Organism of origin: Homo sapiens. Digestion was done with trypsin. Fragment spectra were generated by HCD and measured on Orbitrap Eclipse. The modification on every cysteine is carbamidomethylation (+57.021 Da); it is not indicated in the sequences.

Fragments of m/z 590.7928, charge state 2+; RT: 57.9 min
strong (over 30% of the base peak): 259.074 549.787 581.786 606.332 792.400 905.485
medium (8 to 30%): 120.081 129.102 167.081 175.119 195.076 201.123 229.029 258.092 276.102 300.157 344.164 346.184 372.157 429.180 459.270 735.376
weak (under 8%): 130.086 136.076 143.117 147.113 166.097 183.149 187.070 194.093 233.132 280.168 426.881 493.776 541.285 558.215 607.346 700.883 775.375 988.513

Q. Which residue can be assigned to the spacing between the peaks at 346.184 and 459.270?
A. The distance between the peaks is 113.086, which fits the residue mass of leucine or isoleucine (L/I), 113.084.

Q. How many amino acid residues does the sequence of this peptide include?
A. Residues: 10.

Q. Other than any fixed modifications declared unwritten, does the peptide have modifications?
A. Yes. On the peptide: oxidation on M2.

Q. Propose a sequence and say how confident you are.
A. QM[+15.9949]IGEFLGNR
Match confidence: 99%

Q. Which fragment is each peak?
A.
ion	m/z
imm. F	120.081
y1	175.119
internal GE	187.070
b2-H2O	258.092
b2-NH3	259.074
b2	276.102
internal IGE	300.157
y3	346.184
b3-NH3	372.157
b4-NH3	429.180
y4	459.270
p-H2O 2+	581.786
y5	606.332
y6	735.376
y7-NH3	775.375
y7	792.400
y8	905.485

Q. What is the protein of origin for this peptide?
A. IQ motif and SEC7 domain-containing protein 2 (IQSEC2, Q5JU85), residues 801 to 810; number of other genes with the same peptide: 1.